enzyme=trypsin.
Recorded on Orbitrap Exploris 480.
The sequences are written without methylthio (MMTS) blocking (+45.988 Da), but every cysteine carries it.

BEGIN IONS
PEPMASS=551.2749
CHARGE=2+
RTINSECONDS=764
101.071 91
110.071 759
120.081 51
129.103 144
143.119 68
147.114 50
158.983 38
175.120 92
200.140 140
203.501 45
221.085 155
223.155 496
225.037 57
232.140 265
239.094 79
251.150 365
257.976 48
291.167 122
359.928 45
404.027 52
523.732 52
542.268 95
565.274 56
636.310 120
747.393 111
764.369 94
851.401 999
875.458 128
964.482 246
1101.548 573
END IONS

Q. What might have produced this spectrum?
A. {"HLSQAAFDGR": 0.99}

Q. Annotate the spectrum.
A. y8 = 851.401 | immonium H = 110.071 | precursor = 1101.548 | a2 = 223.155 | b2 = 251.150 | y2 = 232.140 | y9 = 964.482 | y6 = 636.310 | precursor-H2O++ = 542.268 | y7 = 764.369 | y1 = 175.120 | immonium Q = 101.071 | y5 = 565.274 | immonium F = 120.081

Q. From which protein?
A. Ubiquinone biosynthesis monooxygenase COQ6, mitochondrial (COQ6, A0A444UDJ5, Acipenser ruthenus), residues 327 to 336.

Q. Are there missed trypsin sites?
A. The peptide contains none.

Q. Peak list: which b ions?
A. b2.

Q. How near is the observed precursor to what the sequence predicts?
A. Theory gives m/z 551.2754; the error is then -1.0 ppm.